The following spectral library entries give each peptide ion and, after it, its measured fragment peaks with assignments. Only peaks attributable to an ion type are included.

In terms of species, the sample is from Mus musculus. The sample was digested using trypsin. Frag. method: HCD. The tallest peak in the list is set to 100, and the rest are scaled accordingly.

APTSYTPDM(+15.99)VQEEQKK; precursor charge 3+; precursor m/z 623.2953
129.10 100 y1-H2O+
130.09 31 y1-NH3+
136.08 36 imm Y
141.10 35 a2+
147.11 55 y1+
169.10 32 b2+
275.21 25 y2+
334.14 13 int(TSY-H2O)
352.15 16 int(TSY)
360.12 15 int(PDM(+15.99))
386.20 9 y6-H2O++
453.20 9 int(TSYT)
518.26 14 y8++
532.31 9 y4+
599.62 10 y15+++
615.29 23 y10-H2O++
642.83 12 y11-CH4SO++
643.33 13 y5-H2O+
661.35 23 y5+
674.82 34 y11++
724.36 8 y12-CH4SO++
756.37 25 y12++
767.88 11 y13-CH4SO++
771.41 11 y6-H2O+
772.39 15 y6-NH3+
789.41 33 y6+
799.88 19 y13++
850.40 20 y14++
888.48 13 y7+
934.44 16 prec++
1183.60 17 y10-CH4SO+
1247.60 35 y10+
Confidence: 0.99

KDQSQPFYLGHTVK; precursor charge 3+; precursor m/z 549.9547
120.08 39 imm F
129.10 81 y1-H2O+
130.09 32 y1-NH3+
136.08 100 imm Y
147.11 44 y1+
226.12 10 b2-H2O+
285.14 10 b5-H2O++
347.23 10 y3+
459.22 10 b4+
484.29 13 y4+
531.29 11 y9++
541.31 51 y5+
569.27 13 b5-H2O+
570.25 22 b5-NH3+
587.28 69 b5+
654.39 47 y6+
817.46 53 y7+
831.40 26 b7+
964.52 9 y8+
1061.58 14 y9+
Confidence: 0.99

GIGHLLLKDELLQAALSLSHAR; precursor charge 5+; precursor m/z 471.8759
175.12 27 y1+
308.17 8 int(IGH)
335.69 32 y6++
358.16 8 int(DEL)
383.21 15 y3+
392.22 30 y7++
427.75 17 y8++
463.26 22 y9++
470.25 75 y4+
474.29 11 b9++
478.28 19 b5+
518.78 25 y10-NH3++
538.81 19 b10++
539.31 19 b10++ isotope
583.33 36 y5+
591.36 35 b6+
595.35 33 b11++
651.89 13 b12++
670.36 100 y6+
704.45 36 b7+
783.44 24 y7+
854.48 8 y8+
Confidence: 0.99